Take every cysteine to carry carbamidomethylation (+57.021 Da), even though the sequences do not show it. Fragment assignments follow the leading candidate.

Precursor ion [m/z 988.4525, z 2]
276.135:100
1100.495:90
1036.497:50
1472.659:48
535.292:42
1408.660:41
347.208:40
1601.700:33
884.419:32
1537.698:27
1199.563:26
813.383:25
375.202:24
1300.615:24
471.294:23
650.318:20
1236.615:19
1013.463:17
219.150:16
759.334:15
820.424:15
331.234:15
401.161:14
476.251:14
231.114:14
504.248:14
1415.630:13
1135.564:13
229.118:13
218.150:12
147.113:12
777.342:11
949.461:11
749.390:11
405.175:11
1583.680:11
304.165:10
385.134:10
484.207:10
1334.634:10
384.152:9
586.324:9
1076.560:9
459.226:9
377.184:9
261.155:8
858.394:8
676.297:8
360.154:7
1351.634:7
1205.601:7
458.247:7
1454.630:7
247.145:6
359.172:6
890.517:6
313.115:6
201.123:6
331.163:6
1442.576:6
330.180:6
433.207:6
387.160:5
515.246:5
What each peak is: 147.113 is y(1), 218.150 is y(2), 331.234 is y(3), 535.292 is y(5), 650.318 is y(6), 813.383 is y(7), 884.419 is y(8), 1013.463 is y(9), 1100.495 is y(10), 1199.563 is y(11), 1300.615 is y(12), 1415.630 is y(13), 1472.659 is y(14), 1601.700 is y(15), 276.135 is b(3), 375.202 is b(4), 504.248 is b(5), 676.297 is b(7), 777.342 is b(8), 201.123 is y(2)-NH3, 471.294 is y(5)-CH4SO, 586.324 is y(6)-CH4SO, 820.424 is y(8)-CH4SO, 949.461 is y(9)-CH4SO, 1036.497 is y(10)-CH4SO, 1135.564 is y(11)-CH4SO, 1236.615 is y(12)-CH4SO, 1351.634 is y(13)-CH4SO, 1408.660 is y(14)-CH4SO, 1537.698 is y(15)-CH4SO, 1583.680 is y(15)-H2O, 759.334 is b(8)-H2O, 858.394 is b(9)-H2O, 347.208 is a(4), 476.251 is a(5), 219.150 is int. FV-CO, 229.118 is int. VE, 247.145 is int. FV, 304.165 is int. GFV, 433.207 is int. GFVE
Putative peptide: AGFVEGDTVSEAYDGM[Oxidation]IAK [almost certain]
Chemical formula: C85H130N20O32S
Monoisotopic mass: 1974.8881 Da
Mass error: +1.2 ppm
Intensity explained: 82%
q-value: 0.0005
Neutral mass: 1974.890 Da
Cleavage: one end was not made by the enzyme
Order taken from the database: A1-F3, G15-M16

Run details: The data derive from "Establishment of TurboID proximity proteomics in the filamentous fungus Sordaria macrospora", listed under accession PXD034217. The sample was sourced from Sordaria macrospora. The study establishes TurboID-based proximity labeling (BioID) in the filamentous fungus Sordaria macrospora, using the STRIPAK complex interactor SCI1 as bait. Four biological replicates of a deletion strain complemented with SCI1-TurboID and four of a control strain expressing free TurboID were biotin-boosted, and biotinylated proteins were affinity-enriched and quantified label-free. Sample details: material: mycelium; medium: Sordaria Westergaard's medium with 50 nM biotin and 40 mg/L arginine; time: 4 days growth; treatment: biotin boost 10 µM, 30 min; extract: biotin affinity purification (Strep-Tactin). Digestion enzyme: trypsin. The measurements were made on Q Exactive HF. These are deconvoluted peaks, so an ion of higher charge, the precursor included, can appear at its 1+ m/z.